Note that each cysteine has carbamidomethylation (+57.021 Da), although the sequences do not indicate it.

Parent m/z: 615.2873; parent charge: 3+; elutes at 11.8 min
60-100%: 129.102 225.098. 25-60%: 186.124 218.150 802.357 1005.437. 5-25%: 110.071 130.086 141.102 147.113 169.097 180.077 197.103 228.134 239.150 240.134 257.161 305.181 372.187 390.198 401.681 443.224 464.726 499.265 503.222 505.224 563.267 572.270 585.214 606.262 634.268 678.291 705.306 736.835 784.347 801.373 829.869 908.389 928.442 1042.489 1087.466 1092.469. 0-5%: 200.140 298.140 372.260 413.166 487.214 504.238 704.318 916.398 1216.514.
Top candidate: GKADAGKEGNNPAEN[Deamidated]GDAK - near certain, 99%
Intensity explained: 60%; Cleavages seen: 14 of 18; From protein: Non-histone chromosomal protein HMG-17 (HMGN2, P05204); Position in protein: 58-76; Organism: Homo sapiens; Residues the ladder does not order: G1-K2, G6-K7, G9-N10, G16-D17
Peak identities:
147.113  y1
218.150  y2
390.198  y4
505.224  y5
634.268  y6
705.306  y7
802.357  y8
401.681  y8²⁺
916.398  y9
1087.466  y11
1216.514  y12
736.835  y15²⁺
829.869  y17²⁺
186.124  b2
257.161  b3
372.187  b4
443.224  b5
928.442  b10
464.726  b10²⁺
1042.489  b11
129.102  y1-H2O
130.086  y1-NH3
200.140  y2-H2O
487.214  y5-H2O
784.347  y8-H2O
169.097  b2-NH3
239.150  b3-H2O
240.134  b3-NH3
298.140  internal PAE
413.166  internal PAEN[Deamidated]
585.214  internal PAEN[Deamidated]GD

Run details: This sample is of Homo sapiens origin. Conditions of this sample: clinical group: histologically normal; time: adult; material: testis; extract: basic reversed-phase peptide fractionation; method: basic reversed-phase fractionation, LTQ Orbitrap Elite; fraction: 07. enzyme=trypsin. For these spectra the fragmentation method was HCD.